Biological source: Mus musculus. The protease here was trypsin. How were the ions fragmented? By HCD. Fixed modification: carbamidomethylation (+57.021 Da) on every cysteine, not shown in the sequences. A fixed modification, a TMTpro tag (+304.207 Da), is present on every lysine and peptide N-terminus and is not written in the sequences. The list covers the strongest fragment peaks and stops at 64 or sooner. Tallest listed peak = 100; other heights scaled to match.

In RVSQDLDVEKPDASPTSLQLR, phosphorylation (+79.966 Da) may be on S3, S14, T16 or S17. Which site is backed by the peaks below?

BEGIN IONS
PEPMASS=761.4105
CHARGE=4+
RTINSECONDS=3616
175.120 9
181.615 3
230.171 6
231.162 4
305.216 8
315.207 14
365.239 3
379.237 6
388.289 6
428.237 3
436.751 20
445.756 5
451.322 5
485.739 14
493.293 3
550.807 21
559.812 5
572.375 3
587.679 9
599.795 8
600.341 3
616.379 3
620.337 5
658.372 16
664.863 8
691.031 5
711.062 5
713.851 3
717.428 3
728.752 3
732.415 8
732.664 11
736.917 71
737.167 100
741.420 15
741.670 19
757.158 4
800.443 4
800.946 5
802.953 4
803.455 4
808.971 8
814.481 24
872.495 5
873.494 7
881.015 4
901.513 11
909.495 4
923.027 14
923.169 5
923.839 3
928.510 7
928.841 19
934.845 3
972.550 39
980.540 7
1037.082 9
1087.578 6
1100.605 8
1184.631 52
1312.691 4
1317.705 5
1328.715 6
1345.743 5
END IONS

What is seen for b(5) 2+ at 485.739, y(9) at 972.550 and y(11) at 1184.631 fits S3 and does not fit S14. It is S3, and not T16, that fits y(7) at 814.481, y(9) at 972.550 and y(11) at 1184.631. S3 accounts for y(7) at 814.481, y(9) at 972.550 and y(11) at 1184.631, which S17 cannot do. Modified at S3: RVS[+79.9663]QDLDVEKPDASPTSLQLR.

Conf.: high, 99%
Interpreted peaks: 175.120 y(1); 616.379 y(5); 717.428 y(6); 814.481 y(7); 901.513 y(8); 972.550 y(9); 1087.578 y(10); 1184.631 y(11); 808.971 y(12) 2+; 873.494 y(13) 2+; 923.027 y(14) 2+; 980.540 y(15) 2+; 1037.082 y(16) 2+; 231.162 b(1) 2+; 485.739 b(5) 2+; 599.795 b(7) 2+; 713.851 b(9) 2+; 620.337 b(10) 3+; 691.031 b(12) 3+; 315.207 b(3)-H3PO4 2+; 379.237 b(4)-H3PO4 2+; 872.495 b(5)-H3PO4; 436.751 b(5)-H3PO4 2+; 493.293 b(6)-H3PO4 2+; 1100.605 b(7)-H3PO4; 550.807 b(7)-H3PO4 2+; 600.341 b(8)-H3PO4 2+; 1328.715 b(9)-H3PO4; 664.863 b(9)-H3PO4 2+; 881.015 b(10)-H3PO4 2+; 736.917 parent-H3PO4 4+; 757.158 parent-NH3 4+; 305.216 intact tag; 737.167 parent-H3PO4 4+ isotope